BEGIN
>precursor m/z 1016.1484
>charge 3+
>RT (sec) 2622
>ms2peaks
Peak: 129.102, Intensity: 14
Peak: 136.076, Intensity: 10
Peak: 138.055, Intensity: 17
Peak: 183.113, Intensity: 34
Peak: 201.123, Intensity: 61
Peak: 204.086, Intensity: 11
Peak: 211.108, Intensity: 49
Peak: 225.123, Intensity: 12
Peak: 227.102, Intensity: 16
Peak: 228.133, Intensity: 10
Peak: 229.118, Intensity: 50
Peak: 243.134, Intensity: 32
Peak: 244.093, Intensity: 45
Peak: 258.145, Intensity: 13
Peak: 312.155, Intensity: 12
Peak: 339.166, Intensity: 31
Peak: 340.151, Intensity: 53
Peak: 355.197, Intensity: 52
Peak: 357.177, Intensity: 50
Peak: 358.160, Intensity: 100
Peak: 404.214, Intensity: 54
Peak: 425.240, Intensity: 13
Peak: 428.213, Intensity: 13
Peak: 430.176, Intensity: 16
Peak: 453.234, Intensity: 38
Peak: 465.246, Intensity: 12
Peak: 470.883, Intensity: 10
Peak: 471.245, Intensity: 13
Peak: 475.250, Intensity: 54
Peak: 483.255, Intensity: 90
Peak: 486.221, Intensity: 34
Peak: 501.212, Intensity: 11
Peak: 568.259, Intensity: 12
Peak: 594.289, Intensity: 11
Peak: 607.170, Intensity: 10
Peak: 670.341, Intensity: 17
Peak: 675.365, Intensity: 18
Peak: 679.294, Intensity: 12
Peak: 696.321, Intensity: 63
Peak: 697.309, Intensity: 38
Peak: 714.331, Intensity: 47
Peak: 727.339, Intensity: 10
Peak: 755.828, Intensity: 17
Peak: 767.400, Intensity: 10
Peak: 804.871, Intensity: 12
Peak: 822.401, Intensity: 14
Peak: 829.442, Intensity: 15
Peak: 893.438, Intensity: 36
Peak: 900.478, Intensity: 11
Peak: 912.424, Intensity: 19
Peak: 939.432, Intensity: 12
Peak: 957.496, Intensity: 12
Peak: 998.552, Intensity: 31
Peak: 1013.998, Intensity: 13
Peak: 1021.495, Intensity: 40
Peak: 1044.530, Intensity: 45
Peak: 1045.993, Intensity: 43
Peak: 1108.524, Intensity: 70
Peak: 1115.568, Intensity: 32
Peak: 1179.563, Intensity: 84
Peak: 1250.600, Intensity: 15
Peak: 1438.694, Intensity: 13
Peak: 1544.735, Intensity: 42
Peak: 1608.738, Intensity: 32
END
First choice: EVELNELEPEKQPM(ox)NAASGAAM(ox)SLAGAEK
Chance of being right: 0.99
Modifications: oxidation on M14 and oxidation on M22
Molecular formula: C126H208N34O49S2
Calculated monoisotopic mass: 3045.4271 Da
Precursor error: -1.2 ppm
Explained intensity: 86%
Bonds covered: 15 of 28
Residues the ladder does not order: E1-V2, N5-E6, L7-E8, P9-Q12, P13-N15, G19-A20, S23-L24, G26-K29
Assigned peaks: 129.102 y1-H2O | 201.123 a2 | 211.108 b2-H2O | 225.123 internal-EL-H2O | 227.102 internal-EP | 228.133 internal-LN | 229.118 b2 | 243.134 internal-EL | 244.093 internal-NE | 258.145 y2-H2O | 339.166 internal-ELN-H2O | 340.151 b3-H2O | 355.197 internal-PEK | 357.177 internal-ELN | 358.160 b3 | 404.214 y4 | 430.176 internal-PM(ox)NA | 453.234 b4-H2O | 471.245 b4 | 475.250 y5 | 483.255 internal-PEKQ | 486.221 internal-ELNE | 501.212 internal-PM(ox)NAA | 568.259 b5-NH3 | 675.365 y7 | 696.321 b6-H2O | 697.309 b6-NH3 | 714.331 b6 | 727.339 internal-PEKQPM(ox) | 804.871 y17++ | 822.401 y8 | 829.442 y9-CH4SO | 893.438 y9 | 900.478 y10-CH4SO | 939.432 b8-NH3 | 957.496 y11-CH4SO | 1013.998 y21-CH4SO++ | 1021.495 y11 | 1044.530 y12-CH4SO | 1045.993 y21++ | 1108.524 y12 | 1115.568 y13-CH4SO | 1179.563 y13 | 1250.600 y14 | 1438.694 b12 | 1544.735 y17-CH4SO | 1608.738 y17

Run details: The peptides come from proteins digested with trypsin. Note that fragmentation was by HCD.